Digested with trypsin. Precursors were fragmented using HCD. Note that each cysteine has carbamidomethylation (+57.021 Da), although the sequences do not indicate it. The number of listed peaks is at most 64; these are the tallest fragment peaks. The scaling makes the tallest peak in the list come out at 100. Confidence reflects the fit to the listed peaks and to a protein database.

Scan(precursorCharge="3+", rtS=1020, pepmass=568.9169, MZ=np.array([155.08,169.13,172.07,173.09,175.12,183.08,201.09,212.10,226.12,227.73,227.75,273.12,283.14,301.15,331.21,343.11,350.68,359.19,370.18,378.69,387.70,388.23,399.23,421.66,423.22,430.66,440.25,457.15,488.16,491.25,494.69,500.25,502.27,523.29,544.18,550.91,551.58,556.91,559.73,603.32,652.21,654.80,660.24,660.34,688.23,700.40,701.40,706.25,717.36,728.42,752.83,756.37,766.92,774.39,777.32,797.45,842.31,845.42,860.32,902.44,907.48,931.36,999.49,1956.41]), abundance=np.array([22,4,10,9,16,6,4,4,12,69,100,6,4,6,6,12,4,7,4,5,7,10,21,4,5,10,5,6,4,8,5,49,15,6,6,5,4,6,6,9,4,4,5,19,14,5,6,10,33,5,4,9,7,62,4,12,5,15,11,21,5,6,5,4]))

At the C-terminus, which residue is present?
Arginine, symbol R.

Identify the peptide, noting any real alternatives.
  EACGGSGSPGAGGGTNGGVR - near certain

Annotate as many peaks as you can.
774.39 [y9], 500.25 [y12++], 717.36 [y8], 155.08 [int(PG)], 902.44 [y11], 660.34 [y7], 175.12 [y1], 502.27 [y5], 845.42 [y10], 688.23 [b8-H2O], 226.12 [int(PGA)], 343.11 [b3-H2O], 860.32 [b10], 172.07 [int(NG)], 706.25 [b8], 388.23 [y4], 603.32 [y6], 756.37 [y9-H2O], 173.09 [a2], 491.25 [y12-H2O++], 359.19 [y8++], 387.70 [y9++], 931.36 [b11], 183.08 [b2-H2O], 457.15 [b5-H2O], 273.12 [int(GTN)], 544.18 [b6-H2O], 331.21 [y3], 423.22 [y10++], 378.69 [y9-H2O++], 999.49 [y12], 842.31 [b10-H2O], 752.83 [y18++], 283.14 [int(PGAG)], 201.09 [b2]

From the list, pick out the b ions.
b2, b8, b10 and b11.

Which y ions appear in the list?
y1, y3, y4, y5, y6, y7, y8, y9, y10, y11, y12 and y18.

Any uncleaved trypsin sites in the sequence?
Zero.